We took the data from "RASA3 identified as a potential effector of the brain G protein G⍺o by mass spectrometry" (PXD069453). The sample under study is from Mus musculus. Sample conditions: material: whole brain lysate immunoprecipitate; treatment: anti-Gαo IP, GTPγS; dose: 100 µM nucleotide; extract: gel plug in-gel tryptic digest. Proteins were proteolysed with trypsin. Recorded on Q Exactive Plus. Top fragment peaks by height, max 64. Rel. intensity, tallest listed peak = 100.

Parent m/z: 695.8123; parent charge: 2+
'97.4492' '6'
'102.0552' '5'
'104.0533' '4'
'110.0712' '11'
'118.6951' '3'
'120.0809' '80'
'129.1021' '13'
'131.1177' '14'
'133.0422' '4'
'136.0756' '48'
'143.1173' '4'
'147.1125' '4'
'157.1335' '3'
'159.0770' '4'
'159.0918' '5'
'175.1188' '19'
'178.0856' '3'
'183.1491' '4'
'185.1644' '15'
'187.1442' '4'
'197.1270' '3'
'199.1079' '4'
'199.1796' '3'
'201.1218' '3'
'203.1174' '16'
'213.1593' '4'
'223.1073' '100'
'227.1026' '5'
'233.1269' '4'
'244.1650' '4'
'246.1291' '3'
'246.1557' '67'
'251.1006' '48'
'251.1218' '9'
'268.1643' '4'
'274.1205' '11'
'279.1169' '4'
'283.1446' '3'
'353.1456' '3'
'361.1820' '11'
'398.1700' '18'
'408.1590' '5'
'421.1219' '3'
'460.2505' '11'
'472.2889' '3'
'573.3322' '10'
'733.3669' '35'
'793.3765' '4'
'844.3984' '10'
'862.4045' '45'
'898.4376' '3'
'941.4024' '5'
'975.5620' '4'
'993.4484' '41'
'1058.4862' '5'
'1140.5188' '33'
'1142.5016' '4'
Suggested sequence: SYFMEC(+57.02)LVDAR 0.99
Formula: C60H91N15O19S2 | Calculated mass: 1389.6057 Da | Error: +3.1 ppm | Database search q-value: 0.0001 | Measured neutral mass: 1389.610 Da | Order not fixed by the main ion series: S1-Y2
Peak labels: 102.0552 imm E; 104.0533 imm M; 120.0809 imm F; 133.0422 imm C(cam); 136.0756 imm Y; 175.1188 y1; 185.1644 internal-LV-CO; 213.1593 internal-LV; 223.1073 a2; 246.1557 y2; 251.1006 b2; 251.1218 internal-FM-CO; 274.1205 internal-C(+57.02)L; 279.1169 internal-FM; 361.1820 y3; 398.1700 b3; 408.1590 internal-FME; 421.1219 internal-MEC(+57.02); 460.2505 y4; 573.3322 y5; 733.3669 y6; 844.3984 y7-H2O; 862.4045 y7; 993.4484 y8; 1140.5188 y9